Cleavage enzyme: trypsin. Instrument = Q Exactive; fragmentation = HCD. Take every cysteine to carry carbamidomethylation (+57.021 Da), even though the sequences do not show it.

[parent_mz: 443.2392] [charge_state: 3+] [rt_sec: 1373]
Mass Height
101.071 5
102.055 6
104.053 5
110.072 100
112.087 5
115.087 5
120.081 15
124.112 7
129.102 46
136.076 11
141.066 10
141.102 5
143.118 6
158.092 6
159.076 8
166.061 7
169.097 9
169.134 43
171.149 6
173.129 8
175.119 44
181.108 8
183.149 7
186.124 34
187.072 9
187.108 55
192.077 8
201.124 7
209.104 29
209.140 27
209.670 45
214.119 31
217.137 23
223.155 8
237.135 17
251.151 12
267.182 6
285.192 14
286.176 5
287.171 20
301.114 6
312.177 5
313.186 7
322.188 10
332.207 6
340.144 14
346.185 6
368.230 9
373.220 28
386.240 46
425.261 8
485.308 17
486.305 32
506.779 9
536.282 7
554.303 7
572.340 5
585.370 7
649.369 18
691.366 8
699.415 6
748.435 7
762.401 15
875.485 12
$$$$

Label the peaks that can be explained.
ion	m/z
y1 +R	175.12
y2 +H	312.18
y3 +L	425.26
y4 +E	554.30
y5 +H	691.37
y5++	346.19
y6 +A	762.40
y7 +L	875.49
y8++ +H	506.78
y1-NH3	158.09
a2	217.14
AHL internal	322.19
MAH internal	340.14
immonium E	102.06
immonium M	104.05
immonium H	110.07
immonium R-NH3	112.09

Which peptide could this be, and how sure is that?
IMAHLAHELHR - 99%

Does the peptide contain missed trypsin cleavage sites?
Zero missed sites.